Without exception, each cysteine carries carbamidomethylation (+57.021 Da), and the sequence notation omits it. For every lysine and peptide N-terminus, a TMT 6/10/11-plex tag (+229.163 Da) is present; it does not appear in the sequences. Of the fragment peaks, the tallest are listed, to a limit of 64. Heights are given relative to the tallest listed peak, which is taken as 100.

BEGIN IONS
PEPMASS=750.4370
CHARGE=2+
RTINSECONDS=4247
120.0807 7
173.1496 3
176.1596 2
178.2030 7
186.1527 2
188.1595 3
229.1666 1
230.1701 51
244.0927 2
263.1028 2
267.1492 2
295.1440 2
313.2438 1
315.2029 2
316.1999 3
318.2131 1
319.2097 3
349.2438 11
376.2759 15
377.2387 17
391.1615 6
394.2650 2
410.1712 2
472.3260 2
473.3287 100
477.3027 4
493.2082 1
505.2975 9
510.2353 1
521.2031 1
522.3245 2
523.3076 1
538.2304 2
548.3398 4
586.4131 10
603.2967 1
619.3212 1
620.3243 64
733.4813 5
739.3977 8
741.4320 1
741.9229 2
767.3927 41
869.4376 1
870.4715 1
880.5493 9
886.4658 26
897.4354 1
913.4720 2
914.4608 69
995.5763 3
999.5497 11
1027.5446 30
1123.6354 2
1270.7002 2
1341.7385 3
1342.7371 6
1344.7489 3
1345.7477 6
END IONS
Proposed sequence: FQDFFIPK [firm]
PTMs: only the fixed ones; Theoretical neutral mass: 1498.8590 Da; Matched intensity: 88%; Taxon: Mus musculus; Precursor neutral mass: 1498.859 Da; Order not fixed by the main ion series: none
Annotated peaks: 120.0807 (Imm-F) | 230.1701 (tag ion) | 244.0927 (internal-QD) | 263.1028 (internal-DF) | 267.1492 (internal-FF-CO) | 295.1440 (internal-FF) | 349.2438 (a1) | 376.2759 (y1) | 377.2387 (b1) | 391.1615 (internal-QDF) | 410.1712 (internal-DFF) | 473.3287 (y2) | 477.3027 (a2) | 505.2975 (b2) | 538.2304 (internal-QDFF) | 586.4131 (y3) | 603.2967 (b3-NH3) | 620.3243 (b3) | 733.4813 (y4) | 739.3977 (a4) | 741.4320 (p-H2O(2+)) | 741.9229 (p-NH3(2+)) | 767.3927 (b4) | 880.5493 (y5) | 886.4658 (a5) | 897.4354 (b5-NH3) | 914.4608 (b5) | 995.5763 (y6) | 999.5497 (a6) | 1027.5446 (b6) | 1123.6354 (y7)

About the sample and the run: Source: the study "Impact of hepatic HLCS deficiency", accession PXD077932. The analysed material came from Mus musculus. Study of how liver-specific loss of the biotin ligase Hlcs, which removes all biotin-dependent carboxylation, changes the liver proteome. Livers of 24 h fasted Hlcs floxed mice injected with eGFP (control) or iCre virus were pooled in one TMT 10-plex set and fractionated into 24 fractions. Sample conditions: run type: fraction series; material: liver; genotype: Hlcs floxed; time: 24 h fasted; tmt mix: eGFP-injected control and iCre-injected Hlcs liver knockout; fraction: 12. Proteolytic enzyme: trypsin. The peptide ions were fragmented by HCD; the mass spectrometer was Orbitrap Fusion Lumos.